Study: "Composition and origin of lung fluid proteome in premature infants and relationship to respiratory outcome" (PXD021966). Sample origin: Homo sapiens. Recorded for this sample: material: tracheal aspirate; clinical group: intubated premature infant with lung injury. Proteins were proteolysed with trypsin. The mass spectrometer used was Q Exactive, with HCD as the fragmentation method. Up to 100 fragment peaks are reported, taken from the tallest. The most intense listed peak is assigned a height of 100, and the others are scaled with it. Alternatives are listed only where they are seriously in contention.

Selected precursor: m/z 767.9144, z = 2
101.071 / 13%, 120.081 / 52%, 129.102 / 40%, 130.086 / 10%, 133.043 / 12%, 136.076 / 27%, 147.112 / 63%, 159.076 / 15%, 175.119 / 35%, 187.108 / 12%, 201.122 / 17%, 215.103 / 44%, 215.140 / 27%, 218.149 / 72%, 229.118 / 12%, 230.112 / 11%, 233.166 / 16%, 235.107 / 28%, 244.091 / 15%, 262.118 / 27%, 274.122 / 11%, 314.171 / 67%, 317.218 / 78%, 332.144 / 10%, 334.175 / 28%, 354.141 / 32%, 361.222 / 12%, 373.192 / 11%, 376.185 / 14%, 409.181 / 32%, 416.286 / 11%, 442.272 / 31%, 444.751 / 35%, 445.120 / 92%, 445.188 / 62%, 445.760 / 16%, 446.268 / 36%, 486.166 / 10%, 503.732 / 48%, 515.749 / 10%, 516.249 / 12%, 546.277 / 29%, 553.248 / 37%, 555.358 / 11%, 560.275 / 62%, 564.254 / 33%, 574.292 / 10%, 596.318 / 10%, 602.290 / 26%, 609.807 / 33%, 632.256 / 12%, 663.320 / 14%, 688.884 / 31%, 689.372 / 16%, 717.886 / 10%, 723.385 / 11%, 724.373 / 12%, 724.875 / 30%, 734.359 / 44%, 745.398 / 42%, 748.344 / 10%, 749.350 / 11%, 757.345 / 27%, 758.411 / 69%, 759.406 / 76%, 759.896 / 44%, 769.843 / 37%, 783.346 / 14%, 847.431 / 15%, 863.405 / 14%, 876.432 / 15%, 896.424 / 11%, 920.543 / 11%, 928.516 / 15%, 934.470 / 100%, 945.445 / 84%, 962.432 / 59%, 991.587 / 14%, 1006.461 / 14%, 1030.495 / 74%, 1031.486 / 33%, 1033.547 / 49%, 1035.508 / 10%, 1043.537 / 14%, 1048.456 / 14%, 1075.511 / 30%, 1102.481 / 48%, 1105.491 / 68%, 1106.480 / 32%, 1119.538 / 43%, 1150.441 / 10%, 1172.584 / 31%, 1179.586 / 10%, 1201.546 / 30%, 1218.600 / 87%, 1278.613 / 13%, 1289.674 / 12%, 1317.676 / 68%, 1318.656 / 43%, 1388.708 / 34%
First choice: no confident match
Observed mass: 1533.814 Da